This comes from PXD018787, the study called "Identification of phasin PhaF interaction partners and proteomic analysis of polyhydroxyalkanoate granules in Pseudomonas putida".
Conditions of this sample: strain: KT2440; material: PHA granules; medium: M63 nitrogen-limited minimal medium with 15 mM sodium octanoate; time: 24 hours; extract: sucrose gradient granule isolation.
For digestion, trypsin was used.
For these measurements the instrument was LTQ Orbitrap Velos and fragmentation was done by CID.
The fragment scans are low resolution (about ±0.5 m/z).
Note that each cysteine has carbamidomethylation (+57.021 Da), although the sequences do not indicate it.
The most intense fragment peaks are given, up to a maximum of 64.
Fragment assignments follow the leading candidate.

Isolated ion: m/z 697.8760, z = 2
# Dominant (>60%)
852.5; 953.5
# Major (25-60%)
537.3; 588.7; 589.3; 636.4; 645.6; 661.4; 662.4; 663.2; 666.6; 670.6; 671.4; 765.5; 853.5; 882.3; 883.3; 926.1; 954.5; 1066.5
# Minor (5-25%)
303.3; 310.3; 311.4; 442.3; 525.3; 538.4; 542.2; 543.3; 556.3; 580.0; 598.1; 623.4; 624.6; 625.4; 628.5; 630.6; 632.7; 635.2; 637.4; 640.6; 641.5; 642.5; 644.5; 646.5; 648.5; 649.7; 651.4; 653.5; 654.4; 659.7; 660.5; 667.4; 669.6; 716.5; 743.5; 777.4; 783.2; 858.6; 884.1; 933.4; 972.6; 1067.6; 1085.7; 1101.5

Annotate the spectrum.
y2 at 310.3 | y4 at 537.3 | y5 at 636.4 | y6 at 765.5 | y7 at 852.5 | y8 at 953.5 | y9 at 1066.5 | y10++ at 598.1 | y11++ at 641.5 | b4 at 442.3 | b8 at 858.6 | b9 at 972.6 | b10 at 1085.7 | b5-H2O at 525.3 | y5 iso1 at 637.4 | y7 iso1 at 853.5 | y8 iso1 at 954.5 | y9 iso1 at 1067.6

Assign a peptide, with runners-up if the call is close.
LSQLTSEVNLYK (firm, 99%)

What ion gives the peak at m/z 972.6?
It is b9 at m/z 972.6: the first 9 residues (LSQLTSEVN), charge 1+.

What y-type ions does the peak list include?
y2, y4, y5, y6, y7, y8, y9, y10 and y11.

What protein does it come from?
Probable efflux pump outer membrane protein TtgC (ttgC, Q88N32), residues 449 to 460.

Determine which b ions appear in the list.
b4, b8, b9 and b10.